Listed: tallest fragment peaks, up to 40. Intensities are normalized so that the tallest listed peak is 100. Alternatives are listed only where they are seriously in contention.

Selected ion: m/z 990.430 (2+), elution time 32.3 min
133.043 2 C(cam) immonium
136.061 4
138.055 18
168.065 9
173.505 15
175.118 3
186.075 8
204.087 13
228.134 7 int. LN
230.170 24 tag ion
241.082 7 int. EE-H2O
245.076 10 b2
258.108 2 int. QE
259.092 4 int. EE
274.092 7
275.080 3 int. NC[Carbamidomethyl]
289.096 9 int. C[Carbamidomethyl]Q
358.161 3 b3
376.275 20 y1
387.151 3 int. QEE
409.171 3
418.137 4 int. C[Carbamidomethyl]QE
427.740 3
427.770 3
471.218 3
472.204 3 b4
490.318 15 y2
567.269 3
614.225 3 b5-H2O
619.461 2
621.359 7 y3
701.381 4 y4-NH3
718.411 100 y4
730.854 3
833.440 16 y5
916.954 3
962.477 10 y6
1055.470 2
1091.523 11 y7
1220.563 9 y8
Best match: EDLNC[Carbamidomethyl]QEEEDPMNK[TMT6plex] - 0.99
Modifications: carbamidomethylation on C5 and a TMT 6/10/11-plex tag on K14
Share of listed intensity explained: 73%
Bonds covered: 11 of 13
From protein: Eukaryotic translation initiation factor 3 subunit G (EIF3G, O75821)
Protein positions: 135-148
Organism: Homo sapiens
Measured neutral mass: 1978.845 Da
Residues whose order the peaks leave open: E1-D2, C5-Q6

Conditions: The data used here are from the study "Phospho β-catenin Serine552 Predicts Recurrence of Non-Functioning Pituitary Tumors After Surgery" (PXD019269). Origin (species): Homo sapiens. Conditions of this sample: material: pituitary tumour tissue; clinical group: non-functioning pituitary tumour; extract: TiO2 phosphopeptide enrichment; tmt channels: non-invasive/non-recurrent (126), invasive (127, 129), recurrent (130); fraction: bRPLC fraction 9. Proteins were digested with trypsin. Instrument: LTQ Orbitrap (fragmentation by HCD).